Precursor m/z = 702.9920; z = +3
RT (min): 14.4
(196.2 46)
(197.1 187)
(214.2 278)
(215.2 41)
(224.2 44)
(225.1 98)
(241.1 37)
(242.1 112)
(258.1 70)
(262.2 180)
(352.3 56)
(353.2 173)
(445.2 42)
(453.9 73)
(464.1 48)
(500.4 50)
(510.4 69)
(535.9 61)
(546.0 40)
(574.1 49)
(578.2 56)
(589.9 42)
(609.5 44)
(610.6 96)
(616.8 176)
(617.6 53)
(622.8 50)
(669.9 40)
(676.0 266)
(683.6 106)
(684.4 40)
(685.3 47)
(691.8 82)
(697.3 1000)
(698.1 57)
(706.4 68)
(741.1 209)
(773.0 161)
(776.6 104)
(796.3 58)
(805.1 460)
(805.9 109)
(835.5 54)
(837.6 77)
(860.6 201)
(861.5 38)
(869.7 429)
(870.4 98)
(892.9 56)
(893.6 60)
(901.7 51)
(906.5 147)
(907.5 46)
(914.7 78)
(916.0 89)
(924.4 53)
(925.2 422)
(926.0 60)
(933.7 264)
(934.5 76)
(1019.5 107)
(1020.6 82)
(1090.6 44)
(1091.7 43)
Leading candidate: QIQEGADM[+15.9949]QALAEKNSDDK
Confidence in the match: very high, 99%
Not ruled out: -
Monoisotopic mass: 2105.9535 Da
Error: +0.3 ppm
Intensity explained: 59%
Cleavages seen: 14 of 18
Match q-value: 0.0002
Protein match: peptidylprolyl isomerase (Ccel_3089, B8I055)
Residues: 237-255
Species: Ruminiclostridium cellulolyticum
Measured neutral mass: 2105.954 Da
Fragment ions:
* 262.2 = y2+
* 464.1 = y4+
* 578.2 = y5+
* 706.4 = y6+
* 835.5 = y7+
* 906.5 = y8+
* 453.9 = y8++
* 1019.5 = y9+
* 510.4 = y9++
* 1090.6 = y10+
* 546.0 = y10++
* 683.6 = y12++
* 741.1 = y13++
* 776.6 = y14++
* 805.1 = y15++
* 869.7 = y16++
* 933.7 = y17++
* 242.1 = b2+
* 860.6 = y16-H2O++
* 224.2 = b2-H2O+
* 225.1 = b2-NH3+
* 352.3 = b3-H2O+
* 353.2 = b3-NH3+
* 214.2 = a2+
* 697.3 = parent-H2O+++
* 907.5 = y8+ isotope
* 1020.6 = y9+ isotope

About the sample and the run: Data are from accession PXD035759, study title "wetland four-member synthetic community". The proteins were cleaved with trypsin. Acquired on LTQ Orbitrap Elite with HCD. MS2 resolution: low (0.5 m/z tolerance).